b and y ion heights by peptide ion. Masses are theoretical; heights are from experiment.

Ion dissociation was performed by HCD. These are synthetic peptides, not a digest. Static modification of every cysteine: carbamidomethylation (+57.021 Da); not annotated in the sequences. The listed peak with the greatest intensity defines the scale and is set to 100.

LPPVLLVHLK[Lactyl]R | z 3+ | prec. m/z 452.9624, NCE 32
175.119 98 y1
188.121 8 y2 2+
211.144 16 b2
308.197 10 b3
313.193 45 y4 2+
419.269 37 y6 2+
475.811 28 y7 2+
488.319 47 y3
520.349 10 b5
525.345 58 y8 2+
573.872 100 y9 2+
622.398 33 y10 2+
625.378 50 y4
633.433 2 b6
724.446 49 y5
837.531 12 y6
869.561 2 b8
950.615 36 y7
1049.683 5 y8
1146.736 1 y9

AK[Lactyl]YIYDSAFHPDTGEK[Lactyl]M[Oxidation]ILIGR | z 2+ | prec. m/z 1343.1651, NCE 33
175.119 47 y1
232.140 15 y2
272.160 100 b2
345.224 9 y3
435.224 77 b3
458.309 10 y4
548.308 17 b4
1268.595 8 b10
1417.736 16 y12

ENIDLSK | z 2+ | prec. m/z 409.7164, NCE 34
147.113 57 y1
234.145 100 y2
244.093 9 b2
347.229 46 y3
462.256 60 y4
472.204 5 b4
575.340 25 y5
689.383 7 y6

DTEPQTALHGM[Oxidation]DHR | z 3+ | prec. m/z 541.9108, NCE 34
175.119 100 y1
217.082 22 b2
312.178 96 y2
427.205 23 y3
527.248 14 y9 2+
631.262 27 y5
639.804 41 y11 2+
704.325 17 y12 2+
952.442 8 y8
1053.489 13 y9